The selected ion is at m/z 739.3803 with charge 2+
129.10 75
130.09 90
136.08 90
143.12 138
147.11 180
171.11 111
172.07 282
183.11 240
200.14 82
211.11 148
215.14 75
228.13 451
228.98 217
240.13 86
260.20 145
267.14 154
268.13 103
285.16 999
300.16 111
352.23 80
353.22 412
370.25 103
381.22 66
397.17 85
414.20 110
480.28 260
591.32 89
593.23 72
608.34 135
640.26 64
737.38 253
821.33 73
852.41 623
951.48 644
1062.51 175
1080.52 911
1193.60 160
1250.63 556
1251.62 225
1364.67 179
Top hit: INGLEVDEQGYIK
Confidence: 99%
Modifications: none
Chemical formula: C65H104N16O23
Share of listed intensity explained: 81%
Measured neutral mass: 1476.746 Da
Order taken from the database: G10-Y11
Matched peaks: 147.11 (y1 +K); 260.20 (y2 +I); 480.28 (y4 +GY); 608.34 (y5 +Q); 737.38 (y6 +E); 852.41 (y7 +D); 951.48 (y8 +V); 1080.52 (y9 +E); 1193.60 (y10 +L); 1250.63 (y11 +G); 1364.67 (y12 +N); 228.13 (b2 +IN); 285.16 (b3 +G); 129.10 (y1-H2O); 130.09 (y1-NH3); 591.32 (y5-NH3); 1062.51 (y9-H2O); 211.11 (b2-NH3); 267.14 (b3-H2O); 268.13 (b3-NH3); 381.22 (b4-NH3); 200.14 (a2); 143.12 (internal GL-CO); 171.11 (internal GL); 172.07 (internal NG); 300.16 (internal GLE); 414.20 (internal NGLE); 136.08 (immonium Y)

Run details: The sample: organism: Metallosphaera javensis; material: whole cells; treatment: none (host monoculture). The peptides result from digestion with trypsin. Mass spectrometer Orbitrap Exploris 480, fragmentation HCD.